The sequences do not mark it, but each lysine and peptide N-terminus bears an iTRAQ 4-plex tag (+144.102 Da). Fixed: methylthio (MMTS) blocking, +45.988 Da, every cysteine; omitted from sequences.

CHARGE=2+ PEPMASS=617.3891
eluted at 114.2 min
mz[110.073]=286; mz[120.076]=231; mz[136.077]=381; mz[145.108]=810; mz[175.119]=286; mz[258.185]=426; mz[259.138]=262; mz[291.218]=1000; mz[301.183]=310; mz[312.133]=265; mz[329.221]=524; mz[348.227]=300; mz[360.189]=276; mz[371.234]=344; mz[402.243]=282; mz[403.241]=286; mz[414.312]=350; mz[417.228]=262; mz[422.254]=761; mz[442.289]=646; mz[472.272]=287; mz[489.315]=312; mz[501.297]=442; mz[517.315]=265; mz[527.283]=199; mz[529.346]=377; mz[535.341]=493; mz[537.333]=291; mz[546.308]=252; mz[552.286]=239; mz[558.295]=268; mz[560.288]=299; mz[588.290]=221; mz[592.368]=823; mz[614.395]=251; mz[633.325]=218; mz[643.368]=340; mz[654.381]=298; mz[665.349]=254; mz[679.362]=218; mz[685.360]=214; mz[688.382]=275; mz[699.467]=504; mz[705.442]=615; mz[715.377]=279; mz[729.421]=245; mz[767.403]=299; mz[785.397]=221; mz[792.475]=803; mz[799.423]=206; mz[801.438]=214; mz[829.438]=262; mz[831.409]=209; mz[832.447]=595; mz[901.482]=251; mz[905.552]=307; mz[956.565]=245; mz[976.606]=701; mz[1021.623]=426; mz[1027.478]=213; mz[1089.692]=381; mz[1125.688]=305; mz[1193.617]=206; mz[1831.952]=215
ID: IALSIGIMK (prob. 0.99)
PTMs: only the fixed ones
Calculated mass: 1232.7770 Da
Error: -10.8 ppm
Share of listed intensity explained: 31%
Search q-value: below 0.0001
Source protein: Phosphoenolpyruvate synthase (DN052_00360, A0A2W1KGQ2)
Residues: 183-191
Organism: Acidithiobacillus ferrooxidans
Fragment annotation:
tag ion 145.11
y(1) 291.22
a(3) 414.31
y(2) 422.25
b(4) 529.35
y(3) 535.34
y(4) 592.37
y(5) 705.44
y(6) 792.48
y(7) 905.55
y(8) 976.61

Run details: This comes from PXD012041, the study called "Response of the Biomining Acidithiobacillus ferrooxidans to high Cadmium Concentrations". Sample origin: Acidithiobacillus ferrooxidans ATCC 53993. Conditions of this sample: strain: ATCC 53993; material: cells; itraq mix: control (114), adapted to 100 mM CdSO4 (115), 60 min shock in 75 mM CdSO4 (116). Proteolytic enzyme: trypsin. What were the spectra measured on? TripleTOF 5600.